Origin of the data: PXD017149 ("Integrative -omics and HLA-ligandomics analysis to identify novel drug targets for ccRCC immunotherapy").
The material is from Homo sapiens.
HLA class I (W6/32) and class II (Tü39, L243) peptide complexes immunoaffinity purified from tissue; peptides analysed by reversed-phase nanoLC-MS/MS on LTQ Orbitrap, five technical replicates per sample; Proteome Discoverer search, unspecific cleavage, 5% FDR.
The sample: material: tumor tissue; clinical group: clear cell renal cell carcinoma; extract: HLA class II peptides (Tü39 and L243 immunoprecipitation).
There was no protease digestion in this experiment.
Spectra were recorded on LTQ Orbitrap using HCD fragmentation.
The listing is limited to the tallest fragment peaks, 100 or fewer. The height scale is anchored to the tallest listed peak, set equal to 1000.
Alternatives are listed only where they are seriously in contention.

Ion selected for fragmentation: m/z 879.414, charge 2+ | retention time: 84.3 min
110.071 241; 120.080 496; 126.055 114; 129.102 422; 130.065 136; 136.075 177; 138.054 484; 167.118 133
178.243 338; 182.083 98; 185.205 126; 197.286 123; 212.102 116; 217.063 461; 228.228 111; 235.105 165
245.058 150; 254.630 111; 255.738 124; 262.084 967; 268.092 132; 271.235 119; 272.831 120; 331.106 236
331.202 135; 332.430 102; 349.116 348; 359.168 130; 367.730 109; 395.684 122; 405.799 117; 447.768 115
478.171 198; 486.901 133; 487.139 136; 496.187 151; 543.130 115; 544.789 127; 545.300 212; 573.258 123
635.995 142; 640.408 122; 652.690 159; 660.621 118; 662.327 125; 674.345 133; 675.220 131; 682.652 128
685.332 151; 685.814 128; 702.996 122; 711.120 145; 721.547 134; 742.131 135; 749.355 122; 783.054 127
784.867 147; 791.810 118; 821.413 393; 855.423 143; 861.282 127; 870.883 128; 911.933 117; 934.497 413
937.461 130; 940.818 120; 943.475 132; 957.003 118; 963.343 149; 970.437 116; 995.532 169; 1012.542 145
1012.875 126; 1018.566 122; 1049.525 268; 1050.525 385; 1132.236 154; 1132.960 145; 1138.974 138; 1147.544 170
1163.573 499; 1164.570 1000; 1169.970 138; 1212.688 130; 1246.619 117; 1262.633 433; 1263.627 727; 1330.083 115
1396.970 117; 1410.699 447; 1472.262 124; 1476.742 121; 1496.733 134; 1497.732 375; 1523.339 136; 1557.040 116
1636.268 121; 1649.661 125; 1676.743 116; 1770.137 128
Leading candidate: M(+15.99)NSFVNDIFERIAGE
Est. probability: 99%
Modifications: oxidation on M1; Molecular formula: C76H116N20O26S; Matched intensity: 26%; Cleavages seen: 9 of 14; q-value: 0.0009; Order not fixed by the main ion series: M1-N2, R11-E15
Fragment assignments:
m/z 545.300: y5
m/z 674.345: y6
m/z 821.413: y7
m/z 934.497: y8
m/z 1049.525: y9
m/z 1163.573: y10
m/z 1262.633: y11
m/z 1496.733: y13
m/z 262.084: b2
m/z 349.116: b3
m/z 496.187: b4
m/z 245.058: b2-NH3
m/z 331.106: b3-H2O
m/z 478.171: b4-H2O
m/z 120.080: Imm-F